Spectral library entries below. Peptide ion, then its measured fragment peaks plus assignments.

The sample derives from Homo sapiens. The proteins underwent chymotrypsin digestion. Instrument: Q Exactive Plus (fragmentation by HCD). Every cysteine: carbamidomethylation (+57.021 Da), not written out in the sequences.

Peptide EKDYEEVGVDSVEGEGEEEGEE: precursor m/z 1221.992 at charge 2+
129.102 38
130.050 22 y1-H2O
148.060 55 y1
187.071 42 internal-EG
205.082 58
214.070 51
240.133 35 b2-H2O
241.081 21
258.144 20 b2
259.091 90 y2-H2O
298.102 67
316.113 95 y3-H2O
334.123 27 y3
355.161 24 b3-H2O
369.174 18
373.171 22 b3
388.132 19 internal-EEE
409.133 18
427.144 60
445.155 87 y4-H2O
463.166 47 y4
484.159 29
518.224 20 b4-H2O
536.233 23 b4
537.179 29 internal-DYEE
556.186 18
565.256 19
574.196 49 y5-H2O
613.208 55
631.217 56
636.247 24
647.263 27 b5-H2O
665.274 27 b5
703.237 24 y6-H2O
721.243 22 y6
742.254 28
760.264 65 y7-H2O
776.309 36 b6-H2O
778.275 51 y7
794.316 40 b6
847.373 19
871.286 22
875.376 79 b7-H2O
889.305 23 y8-H2O
893.384 100 b7
932.358 19
946.321 30 y9-H2O
950.391 23
964.335 97 y9
1031.464 45 b9-H2O
1049.474 77 b9
1075.365 18 y10-H2O
1093.381 63 y10
1094.364 26
1164.498 42 b10
1332.570 26
1350.601 35 b12
1351.576 19
1479.654 39 b13
1480.636 28
1550.554 21
1551.562 23
1665.664 19
1666.665 27
Confidence: 0.99

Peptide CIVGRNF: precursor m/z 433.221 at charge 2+
101.071 1
110.071 8
115.086 2
116.016 2
120.081 13 imm(F)
129.102 30
132.102 8
133.043 12 a1
136.076 8
143.117 1
144.011 1
155.118 6
156.076 2
157.133 2
161.038 8
165.055 4
166.086 4 y1
173.127 2
182.081 7
183.112 5
183.148 3
185.128 2
187.144 2
188.071 2
199.180 1
201.105 5
208.953 4
210.950 4
211.143 2
223.155 1
228.116 6
229.100 13
230.150 2
246.127 100 a2
247.107 6
256.111 1 b2-H2O
274.121 14 b2
293.175 2
296.171 1
313.197 5 internal-VGR
339.238 2
346.184 3
350.681 2 b6++
375.206 1
376.250 3
410.216 1
424.214 4 p-H2O++
427.240 3 internal-VGRN
428.223 2
436.228 1 y3
445.251 8
471.252 3
476.226 1 y4-NH3
493.250 32 y4
547.302 1
571.321 4
574.310 2
575.285 2
585.346 1
592.319 96 y5
602.303 2
656.413 2
684.402 2
705.403 8 y6
Confidence: 0.99

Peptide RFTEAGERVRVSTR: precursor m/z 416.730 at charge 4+
102.055 14 imm(E)
104.053 7
110.072 15
112.087 5 imm(R-NH3)
115.087 4
120.081 8 imm(F)
129.102 26
136.076 13
150.059 7
157.108 5 y1-H2O
175.119 6 y1
182.081 4
197.103 5
197.165 6
217.133 5
291.850 9 y7+++
298.212 4
304.177 8 b2
348.198 4
359.223 4 y6++
361.198 4
363.199 6 y3
372.220 13
372.554 62
377.551 100 y10+++
387.215 7 b3-H2O
391.216 4
396.553 8
398.276 4
401.469 4
401.550 8 b10+++
401.968 8
402.218 8
404.886 5
405.225 19 b3
405.976 8
410.227 4
410.561 5
411.225 5
412.225 7 p-H2O++++
412.474 42 p-NH3++++
412.725 27 p-NH3++++ isotope
428.758 10 y7-NH3++
454.248 10 y12+++
461.251 5
462.263 6 y4
474.236 4 b8++
478.245 5
487.934 5
490.242 5
493.279 9 y8-NH3++
497.599 4
503.271 26 y13+++
506.271 14 a4
510.246 4
517.284 8
521.791 47 y9-NH3++
534.267 39 b4
535.623 19
549.626 5
557.309 30 y10-NH3++
612.830 6
620.336 8
621.828 5 y11-NH3++
Confidence: 0.99